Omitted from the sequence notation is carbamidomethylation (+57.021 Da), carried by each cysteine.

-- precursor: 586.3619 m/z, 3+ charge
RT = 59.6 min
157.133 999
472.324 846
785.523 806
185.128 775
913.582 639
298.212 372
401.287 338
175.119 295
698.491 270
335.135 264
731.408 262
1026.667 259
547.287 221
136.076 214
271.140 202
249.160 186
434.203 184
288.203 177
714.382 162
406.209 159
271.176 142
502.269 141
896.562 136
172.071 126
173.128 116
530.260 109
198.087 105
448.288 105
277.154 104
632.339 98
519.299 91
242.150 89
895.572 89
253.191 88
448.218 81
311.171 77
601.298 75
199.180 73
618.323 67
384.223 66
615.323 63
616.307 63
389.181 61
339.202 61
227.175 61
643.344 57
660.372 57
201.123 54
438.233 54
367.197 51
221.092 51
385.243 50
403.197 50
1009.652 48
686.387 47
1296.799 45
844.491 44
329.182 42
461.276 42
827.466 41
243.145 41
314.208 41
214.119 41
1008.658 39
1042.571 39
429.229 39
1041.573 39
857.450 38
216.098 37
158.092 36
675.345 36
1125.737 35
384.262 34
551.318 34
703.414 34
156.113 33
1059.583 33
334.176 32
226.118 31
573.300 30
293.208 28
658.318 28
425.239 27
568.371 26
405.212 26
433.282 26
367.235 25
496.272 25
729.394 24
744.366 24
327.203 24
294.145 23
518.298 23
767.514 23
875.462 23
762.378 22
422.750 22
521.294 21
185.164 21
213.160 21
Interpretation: AIIYGNVLQSILAIIR (confidence 99%)
PTMs: none | Explained intensity: 82% | Bonds covered: 14 of 15 | Protein's organism: Homo sapiens | Residues the ladder does not order: A1-I2
Identified fragments:
- imm. Y, 136.08
- a2, 157.13
- y1-NH3, 158.09
- internal GN, 172.07
- internal SI-CO, 173.13
- y1, 175.12
- b2, 185.13
- internal VL-CO, 185.16
- internal QS-H2O, 198.09
- internal II-CO, 199.18
- internal SI, 201.12
- internal VL, 213.16
- internal NV, 214.12
- internal QS, 216.10
- internal YG, 221.09
- internal II, 227.18
- internal LQ, 242.15
- internal IY-CO, 249.16
- internal GNV, 271.14
- y2-NH3, 271.18
- internal IY, 277.15
- y2, 288.20
- y5++, 293.21
- b3, 298.21
- internal LQS-H2O, 311.17
- internal SIL, 314.21
- internal NVL, 327.20
- internal LQS, 329.18
- internal IYG, 334.18
- internal YGN, 335.14
- internal GNVL, 384.22
- y3-NH3, 384.26
- internal SILA, 385.24
- y3, 401.29
- a4, 433.28
- internal YGNV, 434.20
- internal IYGN, 448.22
- y8-H2O++, 448.29
- b4, 461.28
- y4, 472.32
- b5, 518.30
- b6, 632.34
- y6, 698.49
- a7, 703.41
- b7-NH3, 714.38
- b7, 731.41
- y7-H2O, 767.51
- y7, 785.52
- b8-NH3, 827.47
- b8, 844.49
- y8-H2O, 895.57
- y8-NH3, 896.56
- y8, 913.58
- y9-H2O, 1008.66
- y9-H2O iso1, 1009.65
- y9, 1026.67
- b10-H2O, 1041.57
- b10-H2O iso1, 1042.57
- b10, 1059.58
- y10, 1125.74
- y12, 1296.80

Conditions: Sample from Homo sapiens. Digestion protease: trypsin. Fragmented by HCD.